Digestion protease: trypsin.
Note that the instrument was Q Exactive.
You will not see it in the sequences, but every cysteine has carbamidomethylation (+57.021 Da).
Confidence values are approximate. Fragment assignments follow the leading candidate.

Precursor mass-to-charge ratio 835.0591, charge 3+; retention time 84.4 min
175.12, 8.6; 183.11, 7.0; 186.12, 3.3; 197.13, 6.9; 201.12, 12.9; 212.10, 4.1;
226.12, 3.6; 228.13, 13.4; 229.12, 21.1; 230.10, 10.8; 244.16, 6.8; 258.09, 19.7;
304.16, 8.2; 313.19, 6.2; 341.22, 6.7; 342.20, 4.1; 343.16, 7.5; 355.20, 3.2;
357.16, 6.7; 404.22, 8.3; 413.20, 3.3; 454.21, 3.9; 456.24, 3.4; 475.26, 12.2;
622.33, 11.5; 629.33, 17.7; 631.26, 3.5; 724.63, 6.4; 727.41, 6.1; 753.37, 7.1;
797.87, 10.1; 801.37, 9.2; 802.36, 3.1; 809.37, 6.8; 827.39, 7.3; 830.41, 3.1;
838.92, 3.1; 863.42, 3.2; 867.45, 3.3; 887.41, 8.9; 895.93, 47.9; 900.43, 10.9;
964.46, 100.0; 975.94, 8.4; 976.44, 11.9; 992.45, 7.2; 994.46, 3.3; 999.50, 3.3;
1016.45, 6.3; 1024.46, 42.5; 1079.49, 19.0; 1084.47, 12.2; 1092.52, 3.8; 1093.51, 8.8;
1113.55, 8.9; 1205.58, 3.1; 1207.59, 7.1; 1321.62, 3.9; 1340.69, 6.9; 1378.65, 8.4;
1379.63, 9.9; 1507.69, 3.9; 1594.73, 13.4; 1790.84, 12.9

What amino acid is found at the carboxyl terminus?
It is arginine (R).

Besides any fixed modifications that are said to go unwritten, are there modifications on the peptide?
No, nothing to report.

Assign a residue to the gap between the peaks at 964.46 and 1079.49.
With a residue mass of 115.03, aspartate (D) matches the gap of 115.03.

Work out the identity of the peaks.
175.12 y1 +R
404.22 y4 +GTA
475.26 y5 +A
622.33 y6 +F
753.37 y7 +M
964.46 y9 +PN
1079.49 y10 +D
1207.59 y11 +K
1321.62 y12 +N
1378.65 y13 +G
1507.69 y14 +E
1594.73 y15 +S
797.87 y15++
1790.84 y17 +PV
895.93 y17++
975.94 y18++ +C
1024.46 y19++ +P
229.12 b2 +ID
342.20 b3 +I
456.24 b4 +N
887.41 y17-NH3++
201.12 a2
197.13 internal-PV
212.10 internal-NP
228.13 internal-IN
230.10 internal-PC-CO
258.09 internal-PC
343.16 internal-DIN
357.16 internal-CPV
413.20 internal-PVSE
454.21 internal-PCPV
976.44 y18++ iso1

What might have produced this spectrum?
IDINPCPVSEGNKDPNMFAGTAR - 0.99

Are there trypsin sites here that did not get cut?
1 missed: after K13.